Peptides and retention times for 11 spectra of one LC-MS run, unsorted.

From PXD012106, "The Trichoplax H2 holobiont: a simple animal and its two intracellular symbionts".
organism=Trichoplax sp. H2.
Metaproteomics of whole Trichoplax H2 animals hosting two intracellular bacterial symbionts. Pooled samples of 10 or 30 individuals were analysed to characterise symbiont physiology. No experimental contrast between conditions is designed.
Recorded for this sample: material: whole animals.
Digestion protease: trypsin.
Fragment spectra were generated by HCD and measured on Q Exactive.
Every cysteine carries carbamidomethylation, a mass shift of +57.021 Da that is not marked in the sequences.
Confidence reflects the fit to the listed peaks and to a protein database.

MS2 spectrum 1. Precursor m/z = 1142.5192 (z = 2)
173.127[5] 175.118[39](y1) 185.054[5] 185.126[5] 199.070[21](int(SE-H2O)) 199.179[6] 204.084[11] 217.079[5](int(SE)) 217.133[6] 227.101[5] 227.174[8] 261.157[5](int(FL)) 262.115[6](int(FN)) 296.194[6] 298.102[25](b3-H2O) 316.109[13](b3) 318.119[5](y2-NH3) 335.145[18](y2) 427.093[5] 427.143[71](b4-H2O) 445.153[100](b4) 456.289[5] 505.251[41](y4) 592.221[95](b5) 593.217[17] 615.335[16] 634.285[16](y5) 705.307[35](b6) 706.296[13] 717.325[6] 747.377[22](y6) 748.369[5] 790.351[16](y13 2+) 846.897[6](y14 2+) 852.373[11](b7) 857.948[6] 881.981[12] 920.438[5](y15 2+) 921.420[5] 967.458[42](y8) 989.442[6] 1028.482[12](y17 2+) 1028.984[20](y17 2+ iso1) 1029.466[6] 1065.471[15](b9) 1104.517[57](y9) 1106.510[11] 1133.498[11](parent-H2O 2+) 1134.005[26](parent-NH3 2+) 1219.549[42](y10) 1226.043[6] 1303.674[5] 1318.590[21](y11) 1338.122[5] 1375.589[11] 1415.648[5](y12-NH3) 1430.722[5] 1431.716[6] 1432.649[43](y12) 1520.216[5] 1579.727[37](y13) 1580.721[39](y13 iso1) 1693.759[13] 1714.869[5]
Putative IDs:
  [Acetyl]-ADSEFLFNVDHGYLEGLCR: very high, 99%
RT (min): 400.5

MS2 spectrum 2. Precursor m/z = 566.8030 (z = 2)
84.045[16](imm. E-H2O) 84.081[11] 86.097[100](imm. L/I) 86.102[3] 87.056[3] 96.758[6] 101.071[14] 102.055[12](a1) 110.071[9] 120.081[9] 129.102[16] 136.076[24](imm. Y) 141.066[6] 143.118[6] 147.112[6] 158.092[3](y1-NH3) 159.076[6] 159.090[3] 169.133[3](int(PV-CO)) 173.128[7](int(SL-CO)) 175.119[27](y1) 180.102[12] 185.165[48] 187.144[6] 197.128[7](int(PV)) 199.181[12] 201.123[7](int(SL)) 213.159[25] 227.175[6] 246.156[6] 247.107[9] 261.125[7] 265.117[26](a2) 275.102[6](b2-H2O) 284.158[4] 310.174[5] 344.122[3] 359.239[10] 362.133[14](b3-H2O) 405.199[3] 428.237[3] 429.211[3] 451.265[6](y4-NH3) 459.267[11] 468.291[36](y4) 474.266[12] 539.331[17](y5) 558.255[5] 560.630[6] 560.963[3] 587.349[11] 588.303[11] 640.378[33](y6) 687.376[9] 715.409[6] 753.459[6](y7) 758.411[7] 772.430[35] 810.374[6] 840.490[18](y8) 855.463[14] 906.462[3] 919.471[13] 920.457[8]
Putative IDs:
  EYSLTAPPVR: very high, 99%
Looks chimeric with: VLM[Oxidation]GQIDLAR [z=2] - b2 213.159, y2 246.156, y3 359.239, y4 474.266, y5 587.349, y6 715.409, y7 772.430, y8 919.471
RT (min): 143.6

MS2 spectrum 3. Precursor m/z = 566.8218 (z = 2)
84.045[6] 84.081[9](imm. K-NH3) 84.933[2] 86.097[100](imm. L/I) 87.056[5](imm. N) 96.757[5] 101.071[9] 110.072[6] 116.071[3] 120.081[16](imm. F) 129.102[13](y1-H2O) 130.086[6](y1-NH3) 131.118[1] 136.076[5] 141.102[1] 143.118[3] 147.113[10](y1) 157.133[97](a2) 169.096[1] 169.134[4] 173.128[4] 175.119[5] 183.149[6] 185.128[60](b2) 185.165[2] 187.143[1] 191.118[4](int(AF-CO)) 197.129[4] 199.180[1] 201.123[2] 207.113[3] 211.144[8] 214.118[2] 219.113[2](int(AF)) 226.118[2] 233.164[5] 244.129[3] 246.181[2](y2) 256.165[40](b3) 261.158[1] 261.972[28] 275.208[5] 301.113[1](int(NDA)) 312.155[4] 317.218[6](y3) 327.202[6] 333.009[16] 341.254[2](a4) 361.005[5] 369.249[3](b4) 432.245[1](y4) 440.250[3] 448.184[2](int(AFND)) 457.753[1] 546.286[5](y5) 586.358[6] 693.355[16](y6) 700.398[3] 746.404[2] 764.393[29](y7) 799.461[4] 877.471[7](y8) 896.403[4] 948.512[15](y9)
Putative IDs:
  AIALAFNDAVK: very high, 99%
RT (min): 186.4

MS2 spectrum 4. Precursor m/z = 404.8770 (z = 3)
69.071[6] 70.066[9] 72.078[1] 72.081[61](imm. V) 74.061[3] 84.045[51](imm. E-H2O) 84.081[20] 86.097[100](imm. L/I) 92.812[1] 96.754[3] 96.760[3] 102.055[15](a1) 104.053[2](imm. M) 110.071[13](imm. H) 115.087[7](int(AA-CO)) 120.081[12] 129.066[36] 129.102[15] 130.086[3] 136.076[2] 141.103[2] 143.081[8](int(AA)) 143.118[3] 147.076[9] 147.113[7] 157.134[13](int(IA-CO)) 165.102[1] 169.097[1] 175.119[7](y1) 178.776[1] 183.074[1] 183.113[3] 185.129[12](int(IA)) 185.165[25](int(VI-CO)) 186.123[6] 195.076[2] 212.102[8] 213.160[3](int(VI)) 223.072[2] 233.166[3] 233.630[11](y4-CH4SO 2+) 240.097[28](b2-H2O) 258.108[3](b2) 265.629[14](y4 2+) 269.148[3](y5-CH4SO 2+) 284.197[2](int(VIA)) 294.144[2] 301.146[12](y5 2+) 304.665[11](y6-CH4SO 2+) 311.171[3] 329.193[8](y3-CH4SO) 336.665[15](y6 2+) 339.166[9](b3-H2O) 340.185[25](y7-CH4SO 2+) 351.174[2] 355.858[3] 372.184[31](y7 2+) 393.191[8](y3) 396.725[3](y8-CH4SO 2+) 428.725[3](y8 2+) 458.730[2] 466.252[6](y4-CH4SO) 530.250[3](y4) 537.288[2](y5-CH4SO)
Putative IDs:
  EQVIAAAHAM[Oxidation]R: very high, 99%
RT (min): 49.2

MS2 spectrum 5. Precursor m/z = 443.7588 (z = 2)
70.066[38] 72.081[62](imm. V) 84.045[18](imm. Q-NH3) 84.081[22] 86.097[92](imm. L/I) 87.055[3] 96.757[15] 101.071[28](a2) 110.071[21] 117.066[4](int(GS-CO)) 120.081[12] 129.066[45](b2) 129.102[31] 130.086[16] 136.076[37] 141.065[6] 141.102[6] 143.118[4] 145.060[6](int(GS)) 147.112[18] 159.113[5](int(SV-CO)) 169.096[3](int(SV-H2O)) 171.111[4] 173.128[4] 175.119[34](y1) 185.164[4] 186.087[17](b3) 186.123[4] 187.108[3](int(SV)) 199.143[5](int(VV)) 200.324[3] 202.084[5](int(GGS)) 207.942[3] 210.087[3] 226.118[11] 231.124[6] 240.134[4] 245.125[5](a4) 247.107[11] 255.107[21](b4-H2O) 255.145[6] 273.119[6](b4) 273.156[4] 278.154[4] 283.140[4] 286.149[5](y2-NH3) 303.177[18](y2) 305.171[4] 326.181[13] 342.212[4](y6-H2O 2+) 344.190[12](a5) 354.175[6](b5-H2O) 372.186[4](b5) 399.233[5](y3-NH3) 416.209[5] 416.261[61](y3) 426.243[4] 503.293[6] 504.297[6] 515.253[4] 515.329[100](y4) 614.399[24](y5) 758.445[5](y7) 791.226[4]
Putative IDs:
  AGGSVVLQR: very high, 99%
RT (min): 59.3

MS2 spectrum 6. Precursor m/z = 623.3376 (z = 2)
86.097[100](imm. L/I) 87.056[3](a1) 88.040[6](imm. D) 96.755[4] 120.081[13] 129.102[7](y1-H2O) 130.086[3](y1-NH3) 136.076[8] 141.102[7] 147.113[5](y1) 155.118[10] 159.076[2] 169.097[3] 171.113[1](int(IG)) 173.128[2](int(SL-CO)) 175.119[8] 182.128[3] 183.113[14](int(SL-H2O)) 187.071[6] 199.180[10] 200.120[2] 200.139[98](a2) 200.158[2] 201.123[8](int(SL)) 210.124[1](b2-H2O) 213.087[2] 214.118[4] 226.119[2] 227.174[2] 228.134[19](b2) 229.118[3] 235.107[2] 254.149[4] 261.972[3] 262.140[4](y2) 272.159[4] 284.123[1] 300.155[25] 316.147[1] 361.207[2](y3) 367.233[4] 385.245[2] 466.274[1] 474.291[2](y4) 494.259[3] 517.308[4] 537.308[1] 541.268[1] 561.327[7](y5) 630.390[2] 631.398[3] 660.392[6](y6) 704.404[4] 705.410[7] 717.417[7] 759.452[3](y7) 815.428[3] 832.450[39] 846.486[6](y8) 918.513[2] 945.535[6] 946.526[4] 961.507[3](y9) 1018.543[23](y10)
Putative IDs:
  NIGDSVVSLVDK: very high, 99%
RT (min): 215.6

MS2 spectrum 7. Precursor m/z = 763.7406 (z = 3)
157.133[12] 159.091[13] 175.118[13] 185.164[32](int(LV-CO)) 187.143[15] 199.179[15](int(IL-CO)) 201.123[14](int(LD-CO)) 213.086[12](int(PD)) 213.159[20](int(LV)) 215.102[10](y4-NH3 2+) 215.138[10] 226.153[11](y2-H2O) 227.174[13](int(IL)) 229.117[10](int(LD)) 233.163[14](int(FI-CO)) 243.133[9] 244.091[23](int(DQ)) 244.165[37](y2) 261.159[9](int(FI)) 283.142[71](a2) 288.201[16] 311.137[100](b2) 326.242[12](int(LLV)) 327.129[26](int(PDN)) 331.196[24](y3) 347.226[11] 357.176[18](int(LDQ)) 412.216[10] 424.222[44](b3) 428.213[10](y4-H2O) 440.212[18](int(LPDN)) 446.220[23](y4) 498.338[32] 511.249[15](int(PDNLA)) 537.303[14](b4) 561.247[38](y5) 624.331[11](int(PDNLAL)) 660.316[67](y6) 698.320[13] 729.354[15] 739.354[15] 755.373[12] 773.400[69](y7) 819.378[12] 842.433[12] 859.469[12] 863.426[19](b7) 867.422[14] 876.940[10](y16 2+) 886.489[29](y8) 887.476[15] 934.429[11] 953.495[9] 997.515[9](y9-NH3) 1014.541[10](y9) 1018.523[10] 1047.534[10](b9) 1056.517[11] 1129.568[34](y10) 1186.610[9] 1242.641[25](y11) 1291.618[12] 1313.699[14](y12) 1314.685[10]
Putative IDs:
  YFILPDNLALDQLLVDDSPK: very high, 99%
RT (min): 415.7

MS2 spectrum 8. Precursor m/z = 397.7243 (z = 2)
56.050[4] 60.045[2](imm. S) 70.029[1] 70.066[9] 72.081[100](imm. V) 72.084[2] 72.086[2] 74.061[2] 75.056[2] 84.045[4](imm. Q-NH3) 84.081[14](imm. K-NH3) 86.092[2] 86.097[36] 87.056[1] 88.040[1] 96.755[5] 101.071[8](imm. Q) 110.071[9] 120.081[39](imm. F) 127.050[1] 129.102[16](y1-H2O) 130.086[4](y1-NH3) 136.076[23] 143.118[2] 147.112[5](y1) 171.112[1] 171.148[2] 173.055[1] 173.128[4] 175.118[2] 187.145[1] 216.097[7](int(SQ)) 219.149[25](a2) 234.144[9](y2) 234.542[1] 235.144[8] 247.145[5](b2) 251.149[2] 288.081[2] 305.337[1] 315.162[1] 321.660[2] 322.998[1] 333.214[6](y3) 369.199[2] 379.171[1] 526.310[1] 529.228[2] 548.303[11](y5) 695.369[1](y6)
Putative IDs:
  VFSQVSK: very high, 98%
RT (min): 50.2

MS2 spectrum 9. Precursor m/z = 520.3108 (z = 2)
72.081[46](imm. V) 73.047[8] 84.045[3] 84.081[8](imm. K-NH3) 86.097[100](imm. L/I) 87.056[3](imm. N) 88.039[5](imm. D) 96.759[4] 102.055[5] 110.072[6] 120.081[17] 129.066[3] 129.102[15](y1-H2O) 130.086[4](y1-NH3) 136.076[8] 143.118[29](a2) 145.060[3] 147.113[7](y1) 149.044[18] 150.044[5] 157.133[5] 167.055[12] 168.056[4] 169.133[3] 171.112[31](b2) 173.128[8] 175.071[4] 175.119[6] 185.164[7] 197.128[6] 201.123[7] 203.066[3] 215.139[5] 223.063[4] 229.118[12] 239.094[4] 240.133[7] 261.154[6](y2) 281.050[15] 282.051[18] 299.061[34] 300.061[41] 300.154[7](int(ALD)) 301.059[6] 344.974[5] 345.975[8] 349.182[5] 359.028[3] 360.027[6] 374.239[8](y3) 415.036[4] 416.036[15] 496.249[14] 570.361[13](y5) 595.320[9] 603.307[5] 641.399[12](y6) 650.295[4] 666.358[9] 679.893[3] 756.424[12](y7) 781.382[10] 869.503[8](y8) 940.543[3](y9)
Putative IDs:
  VALDAPVLNK: very high, 99%
RT (min): 151.9

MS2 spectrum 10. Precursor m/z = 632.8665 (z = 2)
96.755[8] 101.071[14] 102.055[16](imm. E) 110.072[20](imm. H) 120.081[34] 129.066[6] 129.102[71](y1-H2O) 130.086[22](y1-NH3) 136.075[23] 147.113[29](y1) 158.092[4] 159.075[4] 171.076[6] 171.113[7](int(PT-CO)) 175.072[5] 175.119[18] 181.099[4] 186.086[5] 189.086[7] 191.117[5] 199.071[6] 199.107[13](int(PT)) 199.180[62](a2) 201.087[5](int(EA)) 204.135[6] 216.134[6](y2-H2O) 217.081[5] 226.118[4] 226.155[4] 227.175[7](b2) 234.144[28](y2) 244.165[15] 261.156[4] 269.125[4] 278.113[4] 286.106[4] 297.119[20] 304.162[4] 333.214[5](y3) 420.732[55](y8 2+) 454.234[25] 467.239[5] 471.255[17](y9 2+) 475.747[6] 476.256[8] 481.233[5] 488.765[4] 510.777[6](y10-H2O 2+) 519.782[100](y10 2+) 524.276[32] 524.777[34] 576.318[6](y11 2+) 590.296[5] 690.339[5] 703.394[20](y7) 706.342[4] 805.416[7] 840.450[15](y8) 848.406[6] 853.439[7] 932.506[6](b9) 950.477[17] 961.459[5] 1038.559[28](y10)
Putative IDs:
  LLPTHGEAIVSK: very high, 99%
RT (min): 90.4

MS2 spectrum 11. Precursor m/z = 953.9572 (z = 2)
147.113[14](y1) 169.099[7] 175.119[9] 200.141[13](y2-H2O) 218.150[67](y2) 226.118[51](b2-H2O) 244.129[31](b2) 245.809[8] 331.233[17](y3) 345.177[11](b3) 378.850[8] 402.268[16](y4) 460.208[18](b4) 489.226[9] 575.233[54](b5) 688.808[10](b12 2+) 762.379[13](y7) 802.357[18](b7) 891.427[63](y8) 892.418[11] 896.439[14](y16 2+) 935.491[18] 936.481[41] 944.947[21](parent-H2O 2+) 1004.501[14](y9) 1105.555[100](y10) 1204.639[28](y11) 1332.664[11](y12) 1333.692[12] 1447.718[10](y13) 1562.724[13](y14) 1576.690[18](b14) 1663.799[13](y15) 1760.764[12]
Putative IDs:
  DKTDDQVTIECAEAIAK: very high, 99%
RT (min): 164.1